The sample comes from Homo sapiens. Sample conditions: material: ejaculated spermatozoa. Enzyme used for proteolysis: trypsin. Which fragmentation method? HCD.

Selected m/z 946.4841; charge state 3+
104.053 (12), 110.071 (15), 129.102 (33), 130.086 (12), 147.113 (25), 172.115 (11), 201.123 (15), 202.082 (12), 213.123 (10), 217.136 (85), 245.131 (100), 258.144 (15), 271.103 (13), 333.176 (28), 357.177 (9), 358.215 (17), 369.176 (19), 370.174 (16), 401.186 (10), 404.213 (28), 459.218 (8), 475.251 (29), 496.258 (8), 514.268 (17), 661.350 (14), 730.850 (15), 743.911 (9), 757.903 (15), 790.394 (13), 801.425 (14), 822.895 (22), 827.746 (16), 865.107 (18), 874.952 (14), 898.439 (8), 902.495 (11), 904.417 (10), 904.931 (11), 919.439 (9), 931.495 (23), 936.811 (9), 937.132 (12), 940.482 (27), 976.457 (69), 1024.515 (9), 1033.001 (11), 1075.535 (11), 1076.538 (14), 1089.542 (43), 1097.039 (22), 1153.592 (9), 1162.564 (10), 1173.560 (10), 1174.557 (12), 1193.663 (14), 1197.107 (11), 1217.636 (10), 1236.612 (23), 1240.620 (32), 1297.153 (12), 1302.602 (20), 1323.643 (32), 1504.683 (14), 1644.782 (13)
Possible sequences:
#1 MLISSIKEKYPSHSFIGEESVAAGEK (prob. 99%)
Modifications: none | Explained intensity: 77% | Cleavages seen: 21 of 25 | From protein: Inositol monophosphatase 1 (IMPA1, P29218) | Protein positions: 53-78 | Organism: Homo sapiens | Measured neutral mass: 2836.430 Da | Order taken from the database: M1-L2, P11-S12, S20-V21, G24-E25
Peak annotations:
  147.113 y1
  333.176 y3
  404.213 y4
  475.251 y5
  661.350 y7
  790.394 y8
  919.439 y9
  976.457 y10
  1089.542 y11
  1236.612 y12
  1323.643 y13
  730.850 y14^2
  1644.782 y16
  822.895 y16^2
  904.417 y17^2
  1033.001 y19^2
  1097.039 y20^2
  1153.592 y21^2
  1197.107 y22^2
  1240.620 y23^2
  1297.153 y24^2
  865.107 y24^3
  245.131 b2
  358.215 b3
  902.495 b8
  1193.663 b10
  757.903 b13^2
  801.425 b14^2
  874.952 b15^2
  931.495 b16^2
  1024.515 b18^2
  129.102 y1-H2O
  130.086 y1-NH3
  258.144 y2-H2O
  514.268 b5-H2O
  217.136 a2
  940.482 p-H2O^3
  201.123 internal IS
  104.053 imm. M
  110.071 imm. H